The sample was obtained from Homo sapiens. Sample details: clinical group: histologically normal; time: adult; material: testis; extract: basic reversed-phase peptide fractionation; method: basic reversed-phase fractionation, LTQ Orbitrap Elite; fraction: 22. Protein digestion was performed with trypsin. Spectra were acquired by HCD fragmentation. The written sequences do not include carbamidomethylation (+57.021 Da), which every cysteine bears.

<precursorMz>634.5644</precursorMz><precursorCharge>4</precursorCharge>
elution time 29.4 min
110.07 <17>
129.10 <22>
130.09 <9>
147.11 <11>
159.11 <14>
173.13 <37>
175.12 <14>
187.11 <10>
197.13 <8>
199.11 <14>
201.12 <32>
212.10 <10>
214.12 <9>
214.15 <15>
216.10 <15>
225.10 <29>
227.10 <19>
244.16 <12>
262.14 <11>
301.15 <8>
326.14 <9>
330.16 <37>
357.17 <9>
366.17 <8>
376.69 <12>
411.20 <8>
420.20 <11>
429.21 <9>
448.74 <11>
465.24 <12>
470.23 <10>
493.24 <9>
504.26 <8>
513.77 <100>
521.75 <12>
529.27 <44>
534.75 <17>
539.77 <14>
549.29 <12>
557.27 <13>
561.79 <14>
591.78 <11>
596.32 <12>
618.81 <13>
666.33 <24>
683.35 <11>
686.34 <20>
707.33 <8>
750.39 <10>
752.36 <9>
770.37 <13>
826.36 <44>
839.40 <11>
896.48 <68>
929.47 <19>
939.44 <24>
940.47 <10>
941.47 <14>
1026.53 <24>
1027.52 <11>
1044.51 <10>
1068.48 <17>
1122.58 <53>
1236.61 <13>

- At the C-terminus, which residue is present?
  It is lysine (K).

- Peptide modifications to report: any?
  No reportable modification.

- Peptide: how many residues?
  The peptide has 25 residues.

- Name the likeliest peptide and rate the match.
  KTHSAASSSQGASVNPEPLHSSLDK
Assignment confidence: confident

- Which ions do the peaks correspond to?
  - 896.48: y8
- 1122.58: y10
- 129.10: y1-H2O
- 686.34: y6
- 110.07: Imm-H
- 216.10: int GAS
- 561.79: y10(2+)
- 557.27: b12(2+)
- 770.37: b8
- 1236.61: y11
- 618.81: y11(2+)
- 596.32: b6
- 549.29: y5
- 376.69: b8-H2O(2+)
- 521.75: b11(2+)
- 448.74: y8(2+)
- 420.20: b9-H2O(2+)
- 839.40: b9-H2O
- 591.78: b13-H2O(2+)
- 683.35: b7
- 262.14: y2
- 147.11: y1
- 752.36: b8-H2O
- 130.09: y1-NH3
- 326.14: int THS
- 493.24: b10(2+)
- 429.21: b9(2+)
- 504.26: y9-H2O(2+)
- 707.33: b15(2+)
- 301.15: int SVN

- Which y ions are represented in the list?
  y1, y2, y5, y6, y8, y10 and y11.

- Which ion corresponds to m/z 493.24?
  Ion: b10(2+). m/z: 493.24. Corresponds to the first 10 residues (KTHSAASSSQ), charge 2+.